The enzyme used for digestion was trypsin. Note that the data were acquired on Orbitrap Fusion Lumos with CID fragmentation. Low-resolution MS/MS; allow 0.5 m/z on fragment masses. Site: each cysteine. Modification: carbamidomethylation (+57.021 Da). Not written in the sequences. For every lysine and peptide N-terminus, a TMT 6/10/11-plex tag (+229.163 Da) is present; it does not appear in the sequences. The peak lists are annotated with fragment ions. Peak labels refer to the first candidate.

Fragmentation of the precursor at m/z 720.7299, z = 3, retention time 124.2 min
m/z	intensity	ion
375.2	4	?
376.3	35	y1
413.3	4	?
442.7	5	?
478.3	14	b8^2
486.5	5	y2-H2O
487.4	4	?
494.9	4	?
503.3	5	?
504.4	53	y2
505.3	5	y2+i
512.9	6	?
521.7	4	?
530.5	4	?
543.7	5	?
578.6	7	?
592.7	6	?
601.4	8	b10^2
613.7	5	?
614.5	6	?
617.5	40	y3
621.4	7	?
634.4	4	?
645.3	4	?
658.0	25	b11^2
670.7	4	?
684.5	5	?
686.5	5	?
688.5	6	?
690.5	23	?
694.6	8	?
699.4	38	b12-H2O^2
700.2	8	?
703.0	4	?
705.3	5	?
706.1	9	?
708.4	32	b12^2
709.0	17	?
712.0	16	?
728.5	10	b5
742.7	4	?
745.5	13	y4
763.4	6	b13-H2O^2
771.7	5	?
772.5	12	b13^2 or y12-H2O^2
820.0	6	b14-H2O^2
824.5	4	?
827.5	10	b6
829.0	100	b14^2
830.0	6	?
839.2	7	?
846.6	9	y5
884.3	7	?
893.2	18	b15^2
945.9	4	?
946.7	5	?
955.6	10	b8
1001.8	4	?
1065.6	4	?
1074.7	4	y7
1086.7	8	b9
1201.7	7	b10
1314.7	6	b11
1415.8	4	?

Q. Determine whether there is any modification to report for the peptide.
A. No, none.

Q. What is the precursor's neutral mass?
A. 2159.168 Da, which is the difference m/z − 1.00728 multiplied by 3.

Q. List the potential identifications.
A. TPNGEVGAMDLTQLQK
Chance of being right: 99%

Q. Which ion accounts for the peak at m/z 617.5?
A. The peak at m/z 617.5 belongs to y3, i.e. the last 3 residues (LQK), charge 1+.

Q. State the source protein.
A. Golgin subfamily A member 1 (GOLGA1, Q92805), residues 606 to 621.

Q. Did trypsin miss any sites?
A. Count: 0.

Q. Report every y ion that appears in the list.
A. y1, y2, y3, y4, y5 and y7.